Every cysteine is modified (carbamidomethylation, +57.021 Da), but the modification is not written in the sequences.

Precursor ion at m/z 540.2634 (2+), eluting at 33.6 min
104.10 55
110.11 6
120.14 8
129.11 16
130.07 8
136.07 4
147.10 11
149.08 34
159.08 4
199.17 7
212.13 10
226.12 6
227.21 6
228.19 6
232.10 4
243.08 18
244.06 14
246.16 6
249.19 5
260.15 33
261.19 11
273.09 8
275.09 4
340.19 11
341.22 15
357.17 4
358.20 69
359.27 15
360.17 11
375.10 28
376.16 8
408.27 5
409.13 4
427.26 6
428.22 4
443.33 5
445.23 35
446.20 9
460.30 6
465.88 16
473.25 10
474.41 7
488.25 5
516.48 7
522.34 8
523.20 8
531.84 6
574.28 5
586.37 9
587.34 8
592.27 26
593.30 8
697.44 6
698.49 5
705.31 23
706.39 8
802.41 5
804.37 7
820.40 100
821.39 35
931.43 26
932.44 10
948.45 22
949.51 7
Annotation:
147.10: y1
261.19: y2
358.20: y3
445.23: y4
592.27: y5
820.40: y7
948.45: y8
260.15: b2
375.10: b3
488.25: b4
129.11: y1-H2O
340.19: y3-H2O
341.22: y3-NH3
427.26: y4-H2O
574.28: y5-H2O
931.43: y8-NH3
465.88: y8-H2O²⁺
357.17: b3-H2O
232.10: a2
460.30: a4
243.08: b2-NH3 or y2-H2O
705.31: y6 or b6-NH3
120.14: immonium F
359.27: y3+i
376.16: b3+i
446.20: y4+i
593.30: y5+i
821.39: y7+i
932.44: y8-NH3+i
949.51: y8+i
Best hit: MQDLFSPNK
Estimated probability: 99%
Modified residues: none; Calculated monoisotopic mass: 1078.5117 Da; Cleavages seen: 8 of 8; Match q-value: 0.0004; Protein match: Nebulin (NEB, P20929); Protein positions: 92-100; Protein's organism: Homo sapiens; Order taken from the database: none

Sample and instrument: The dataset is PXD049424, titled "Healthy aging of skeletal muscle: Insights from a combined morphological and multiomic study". The sample was prepared from Homo sapiens. Conditions of this sample: material: skeletal muscle biopsy; clinical group: healthy (no neuromuscular disorder); extract: whole tissue protein lysate, tryptic digest. Enzyme used for proteolysis: trypsin. Instrument = Orbitrap Fusion Lumos; fragmentation = HCD. Fragment tolerance: 0.5 m/z.